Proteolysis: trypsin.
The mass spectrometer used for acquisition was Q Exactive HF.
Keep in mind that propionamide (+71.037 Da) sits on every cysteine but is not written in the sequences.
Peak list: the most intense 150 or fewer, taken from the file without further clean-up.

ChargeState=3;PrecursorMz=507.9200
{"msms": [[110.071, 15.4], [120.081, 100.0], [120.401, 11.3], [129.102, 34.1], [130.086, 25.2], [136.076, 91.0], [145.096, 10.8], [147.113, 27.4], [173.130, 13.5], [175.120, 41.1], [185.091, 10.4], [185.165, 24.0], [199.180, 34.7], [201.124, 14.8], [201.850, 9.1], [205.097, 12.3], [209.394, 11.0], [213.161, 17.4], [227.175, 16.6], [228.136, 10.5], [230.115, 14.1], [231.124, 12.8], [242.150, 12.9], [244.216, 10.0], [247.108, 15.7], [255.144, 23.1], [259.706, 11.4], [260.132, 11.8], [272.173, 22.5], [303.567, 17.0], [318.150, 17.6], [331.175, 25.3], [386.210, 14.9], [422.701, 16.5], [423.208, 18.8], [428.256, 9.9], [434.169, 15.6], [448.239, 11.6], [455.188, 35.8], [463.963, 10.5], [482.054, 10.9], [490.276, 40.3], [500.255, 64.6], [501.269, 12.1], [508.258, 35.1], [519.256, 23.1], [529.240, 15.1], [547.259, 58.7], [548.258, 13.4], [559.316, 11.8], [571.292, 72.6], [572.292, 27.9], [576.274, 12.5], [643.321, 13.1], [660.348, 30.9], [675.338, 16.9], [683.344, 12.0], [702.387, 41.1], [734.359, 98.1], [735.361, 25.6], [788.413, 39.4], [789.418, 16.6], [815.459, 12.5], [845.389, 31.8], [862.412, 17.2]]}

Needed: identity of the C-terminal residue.
R (arginine).

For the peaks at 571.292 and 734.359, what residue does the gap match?
The distance between the peaks is 163.067, which fits the residue mass of tyrosine (Y), 163.063.

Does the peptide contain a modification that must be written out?
Yes. Modification list: oxidation on M3.

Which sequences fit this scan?
TQM(+15.99)GLIQYANNPR
Match probability: 0.99

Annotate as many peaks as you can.
175.120 y1, 272.173 y2, 386.210 y3, 500.255 y4, 571.292 y5, 734.359 y6, 862.412 y7, 230.115 b2, 434.169 b4, 547.259 b5, 660.348 b6, 788.413 b7, 255.144 y2-17, 845.389 y7-17, 529.240 b5-18, 643.321 b6-17, 519.256 a5, 199.180 int. LI-28, 227.175 int. LI, 242.150 int. IQ, 318.150 int. M(+15.99)GL, 136.076 imm(Y), 548.258 b5 13C, 572.292 y5 13C, 735.361 y6 13C, 789.418 b7 13C

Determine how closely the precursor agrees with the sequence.
m/z calculated: 507.9208. Resulting error: -1.6 ppm.

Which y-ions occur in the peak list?
y1, y2, y3, y4, y5, y6 and y7.